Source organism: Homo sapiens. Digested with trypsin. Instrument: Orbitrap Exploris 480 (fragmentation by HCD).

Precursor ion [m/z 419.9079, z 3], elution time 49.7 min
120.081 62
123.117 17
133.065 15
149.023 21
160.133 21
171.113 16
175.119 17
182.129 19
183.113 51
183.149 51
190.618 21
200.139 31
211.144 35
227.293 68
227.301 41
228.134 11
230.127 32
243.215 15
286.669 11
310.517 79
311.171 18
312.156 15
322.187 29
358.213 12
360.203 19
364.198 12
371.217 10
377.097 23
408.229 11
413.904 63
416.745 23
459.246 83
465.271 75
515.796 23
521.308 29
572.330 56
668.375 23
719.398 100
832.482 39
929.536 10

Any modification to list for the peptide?
Modifications to report: none.

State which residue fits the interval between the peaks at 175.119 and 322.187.
For a gap of 147.068, the match is phenylalanine (F), with residue mass 147.068.

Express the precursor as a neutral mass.
1256.702 Da, from (m/z − 1.00728) × 3.

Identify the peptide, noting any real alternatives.
#1 QVTPLFIHFR (confidence 0.99)

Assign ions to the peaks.
175.119: y1, 322.187: y2, 459.246: y3, 230.127: y3(2+), 572.330: y4, 286.669: y4(2+), 719.398: y5, 360.203: y5(2+), 832.482: y6, 416.745: y6(2+), 929.536: y7, 465.271: y7(2+), 310.517: y7(3+), 515.796: y8(2+), 228.134: b2, 311.171: b3-H2O, 312.156: b3-NH3, 521.308: b5-H2O, 668.375: b6-H2O, 200.139: a2, 413.904: precursor-H2O(3+), 183.149: int(PL-CO), 211.144: int(PL), 358.213: int(PLF), 120.081: immonium F